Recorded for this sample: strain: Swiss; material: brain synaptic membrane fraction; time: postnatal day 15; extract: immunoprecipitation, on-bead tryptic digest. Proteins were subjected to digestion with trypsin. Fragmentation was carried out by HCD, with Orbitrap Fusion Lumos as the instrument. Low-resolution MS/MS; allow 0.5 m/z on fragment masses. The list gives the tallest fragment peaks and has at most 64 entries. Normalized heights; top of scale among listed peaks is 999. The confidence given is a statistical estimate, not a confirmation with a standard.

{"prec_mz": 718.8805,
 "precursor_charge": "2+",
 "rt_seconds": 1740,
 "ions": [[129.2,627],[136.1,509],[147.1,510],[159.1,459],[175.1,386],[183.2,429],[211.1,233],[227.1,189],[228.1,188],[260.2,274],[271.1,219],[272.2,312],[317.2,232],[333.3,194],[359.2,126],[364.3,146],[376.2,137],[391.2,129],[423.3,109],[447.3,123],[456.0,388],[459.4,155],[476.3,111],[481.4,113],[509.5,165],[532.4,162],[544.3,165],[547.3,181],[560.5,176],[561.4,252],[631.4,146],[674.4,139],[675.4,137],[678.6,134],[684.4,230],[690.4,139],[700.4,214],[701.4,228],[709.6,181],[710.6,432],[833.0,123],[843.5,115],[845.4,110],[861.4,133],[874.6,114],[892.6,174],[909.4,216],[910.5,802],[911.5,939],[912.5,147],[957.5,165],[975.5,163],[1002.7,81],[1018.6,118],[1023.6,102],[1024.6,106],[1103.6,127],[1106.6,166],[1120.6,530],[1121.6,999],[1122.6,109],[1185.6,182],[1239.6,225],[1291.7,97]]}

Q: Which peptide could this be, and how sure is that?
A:
- ASGTPLPEHTWLK | 99%

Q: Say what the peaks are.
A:
- y1-H2O, 129.2
- y1, 147.1
- y2, 260.2
- b4, 317.2
- y7++, 456.0
- y4, 547.3
- y5, 684.4
- y7, 910.5
- y8, 1023.6
- y9-NH3, 1103.6
- y9, 1120.6

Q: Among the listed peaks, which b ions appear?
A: b4.

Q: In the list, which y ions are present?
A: y1, y2, y4, y5, y7, y8 and y9.

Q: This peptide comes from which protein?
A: Thioredoxin domain-containing protein 11 (Txndc11, Q8K2W3), residues 873 to 885.

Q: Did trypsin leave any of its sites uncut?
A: The peptide contains none.